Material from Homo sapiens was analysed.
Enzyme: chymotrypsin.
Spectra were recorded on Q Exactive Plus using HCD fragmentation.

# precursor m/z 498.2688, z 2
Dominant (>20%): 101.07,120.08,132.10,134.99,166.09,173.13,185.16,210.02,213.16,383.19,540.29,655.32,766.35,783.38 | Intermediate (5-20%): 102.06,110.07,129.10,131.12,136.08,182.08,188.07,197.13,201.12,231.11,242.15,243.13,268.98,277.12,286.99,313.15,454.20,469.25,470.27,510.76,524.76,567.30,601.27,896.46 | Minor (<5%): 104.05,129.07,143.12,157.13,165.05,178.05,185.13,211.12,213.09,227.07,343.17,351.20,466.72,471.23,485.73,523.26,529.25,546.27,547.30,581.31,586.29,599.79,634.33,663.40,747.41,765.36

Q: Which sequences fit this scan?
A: VLQDARFF, probability 99%

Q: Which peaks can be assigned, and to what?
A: 185.16 = a2, 783.38 = y6, 120.08 = imm F, 540.29 = y4, 655.32 = y5, 166.09 = y1, 101.07 = imm Q, 383.19 = y6-H2O++, 213.16 = b2, 766.35 = y6-NH3, 896.46 = y7, 242.15 = internal LQ, 313.15 = y2, 469.25 = y3, 343.17 = internal DAR, 765.36 = y6-H2O, 471.23 = internal QDAR, 523.26 = y4-NH3

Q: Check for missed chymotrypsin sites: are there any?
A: Yes; the enzyme missed 2, after L2 and F7.

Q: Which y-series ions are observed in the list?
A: y1, y2, y3, y4, y5, y6 and y7.